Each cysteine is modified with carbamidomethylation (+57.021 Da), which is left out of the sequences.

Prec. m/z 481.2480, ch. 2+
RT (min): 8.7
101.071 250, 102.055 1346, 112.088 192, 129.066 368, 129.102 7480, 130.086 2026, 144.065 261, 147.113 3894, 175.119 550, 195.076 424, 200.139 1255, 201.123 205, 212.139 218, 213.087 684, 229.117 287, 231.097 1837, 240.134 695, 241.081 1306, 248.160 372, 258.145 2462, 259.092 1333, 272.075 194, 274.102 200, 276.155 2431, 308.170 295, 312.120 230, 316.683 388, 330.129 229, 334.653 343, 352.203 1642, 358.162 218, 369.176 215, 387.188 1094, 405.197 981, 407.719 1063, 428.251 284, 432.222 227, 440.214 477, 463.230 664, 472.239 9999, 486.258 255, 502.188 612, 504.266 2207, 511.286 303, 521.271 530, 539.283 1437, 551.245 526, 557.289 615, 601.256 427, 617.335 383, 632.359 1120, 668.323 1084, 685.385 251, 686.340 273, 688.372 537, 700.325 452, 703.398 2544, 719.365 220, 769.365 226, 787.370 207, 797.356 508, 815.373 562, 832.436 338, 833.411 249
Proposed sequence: EEAKVEEK [0.99]
Formula: C40H68N10O17; Error: +5.3 ppm; Explained intensity: 83%; Observed mass: 960.481 Da; Peptide ends: one end was not made by the enzyme; Residues the ladder does not order: none
Explained peaks: {"y1": 147.113, "y2": 276.155, "y3": 405.197, "y4": 504.266, "y5": 632.359, "y5(2+)": 316.683, "y6": 703.398, "y6(2+)": 352.203, "y7": 832.436, "b2": 259.092, "b3": 330.129, "b5": 557.289, "b6": 686.340, "b7": 815.373, "y1-18": 129.102, "y1-17": 130.086, "y2-18": 258.145, "y3-18": 387.188, "y4-18": 486.258, "y5-17(2+)": 308.170, "y6-18": 685.385, "y7-18(2+)": 407.719, "b2-18": 241.081, "b3-18": 312.120, "b4-18": 440.214, "b5-18": 539.283, "b6-18": 668.323, "a1": 102.055, "a2": 231.097, "parent-18(2+)": 472.239, "int AK": 200.139, "int VE-28": 201.123, "int VE": 229.117, "int VEE": 358.162, "int EAKV": 428.251}

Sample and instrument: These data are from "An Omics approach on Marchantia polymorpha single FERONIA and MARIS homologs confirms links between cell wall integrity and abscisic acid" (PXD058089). Organism: Marchantia polymorpha. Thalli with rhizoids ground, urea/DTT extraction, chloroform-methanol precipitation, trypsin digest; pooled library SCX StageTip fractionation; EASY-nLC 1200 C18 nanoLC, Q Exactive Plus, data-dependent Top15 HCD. The sample: run type: fraction series; material: thallus with rhizoids; pooled conditions: Tak-1, Tak-2, Mpfer-1, Mpmri-1; extract: strong cation exchange fractionation; fraction: SCX fraction 5. The peptides result from digestion with trypsin. Acquired on Q Exactive Plus with HCD.